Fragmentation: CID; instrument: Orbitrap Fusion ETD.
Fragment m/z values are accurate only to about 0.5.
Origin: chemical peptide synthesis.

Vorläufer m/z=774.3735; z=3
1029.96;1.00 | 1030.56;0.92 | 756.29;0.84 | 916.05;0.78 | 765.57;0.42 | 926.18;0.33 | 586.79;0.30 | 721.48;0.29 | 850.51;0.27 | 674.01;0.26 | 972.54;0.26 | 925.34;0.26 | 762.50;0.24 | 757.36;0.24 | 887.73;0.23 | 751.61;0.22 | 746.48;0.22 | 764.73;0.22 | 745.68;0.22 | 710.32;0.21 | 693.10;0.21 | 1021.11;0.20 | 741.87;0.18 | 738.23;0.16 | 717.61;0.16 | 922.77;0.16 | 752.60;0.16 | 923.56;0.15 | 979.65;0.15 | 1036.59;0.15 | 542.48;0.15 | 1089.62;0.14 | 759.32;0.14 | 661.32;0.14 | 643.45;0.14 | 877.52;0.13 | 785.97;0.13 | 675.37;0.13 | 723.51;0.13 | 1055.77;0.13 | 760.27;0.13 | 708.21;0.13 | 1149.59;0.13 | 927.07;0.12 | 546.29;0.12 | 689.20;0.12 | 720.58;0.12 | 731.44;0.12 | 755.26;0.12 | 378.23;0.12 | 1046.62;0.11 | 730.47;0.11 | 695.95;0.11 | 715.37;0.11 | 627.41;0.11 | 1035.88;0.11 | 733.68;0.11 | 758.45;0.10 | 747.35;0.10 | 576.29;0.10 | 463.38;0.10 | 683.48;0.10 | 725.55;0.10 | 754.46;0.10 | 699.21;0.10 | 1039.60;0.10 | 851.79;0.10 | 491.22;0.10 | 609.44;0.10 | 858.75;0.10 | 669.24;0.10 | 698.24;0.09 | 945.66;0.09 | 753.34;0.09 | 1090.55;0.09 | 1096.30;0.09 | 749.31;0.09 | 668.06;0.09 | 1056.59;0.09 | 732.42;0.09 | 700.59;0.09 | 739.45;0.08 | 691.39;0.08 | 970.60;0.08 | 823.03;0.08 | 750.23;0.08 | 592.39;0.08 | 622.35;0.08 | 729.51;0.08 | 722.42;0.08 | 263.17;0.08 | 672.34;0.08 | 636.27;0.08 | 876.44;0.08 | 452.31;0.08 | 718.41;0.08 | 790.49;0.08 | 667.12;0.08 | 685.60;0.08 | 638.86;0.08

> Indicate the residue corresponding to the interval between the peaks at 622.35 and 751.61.
A residue mass of 129.04, that of glutamate (E), matches the observed gap of 129.26.

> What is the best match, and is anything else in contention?
YVDIMEWLVGTHLATGESDGK (high)

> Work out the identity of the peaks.
592.39 y6, 764.73 y8, 877.52 y9, 586.79 y12++, 693.10 y14++, 916.05 y17++, 1029.96 y19++, 263.17 b2, 378.23 b3, 622.35 b5, 751.61 b6